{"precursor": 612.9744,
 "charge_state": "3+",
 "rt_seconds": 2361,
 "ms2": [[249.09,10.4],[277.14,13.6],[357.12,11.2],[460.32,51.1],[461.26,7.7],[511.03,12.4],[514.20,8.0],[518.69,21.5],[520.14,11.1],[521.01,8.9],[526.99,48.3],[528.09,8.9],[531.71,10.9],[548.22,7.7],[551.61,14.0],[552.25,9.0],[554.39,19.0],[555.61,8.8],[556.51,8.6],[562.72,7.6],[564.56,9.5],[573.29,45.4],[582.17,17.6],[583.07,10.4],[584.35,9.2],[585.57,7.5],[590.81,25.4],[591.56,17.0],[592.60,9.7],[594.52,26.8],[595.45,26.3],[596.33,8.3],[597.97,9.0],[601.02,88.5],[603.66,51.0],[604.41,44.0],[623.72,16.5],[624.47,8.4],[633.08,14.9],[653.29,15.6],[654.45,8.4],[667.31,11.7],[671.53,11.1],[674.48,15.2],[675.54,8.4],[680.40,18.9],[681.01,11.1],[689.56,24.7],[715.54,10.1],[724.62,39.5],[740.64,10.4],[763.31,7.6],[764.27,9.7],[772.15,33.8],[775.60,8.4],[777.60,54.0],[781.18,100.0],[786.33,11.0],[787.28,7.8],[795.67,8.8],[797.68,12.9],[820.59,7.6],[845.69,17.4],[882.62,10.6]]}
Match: FEIGREQSDTTIGEVR
P(correct): 0.99
Close rivals: n/a
Calculated mass: 1835.9014 Da | Share of listed intensity explained: 28% | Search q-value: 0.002 | Precursor neutral mass: 1835.901 Da | Residues the ladder does not order: G4-D9, G13-R16
Fragment assignments:
* 781.18 = y14++
* 460.32 = y4
* 573.29 = y5
* 724.62 = y13++
* 689.56 = b12++
* 845.69 = y15++
* 674.48 = y6
* 633.08 = b11++
* 277.14 = b2
* 675.54 = y6 isotope
* 775.60 = y7
* 461.26 = y4 isotope

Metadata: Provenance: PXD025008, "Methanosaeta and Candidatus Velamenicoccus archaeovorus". Sample conditions: run type: fraction series; organism: Methanosaeta and Candidatus Velamenicoccus archaeovorus (enrichment culture); material: cells; medium: methanogenic medium with limonene as carbon source; fraction: gel slice 10. The peptides result from digestion with trypsin. Measured on LTQ Orbitrap Velos (CID). Expect fragment mass errors of up to 0.5 m/z.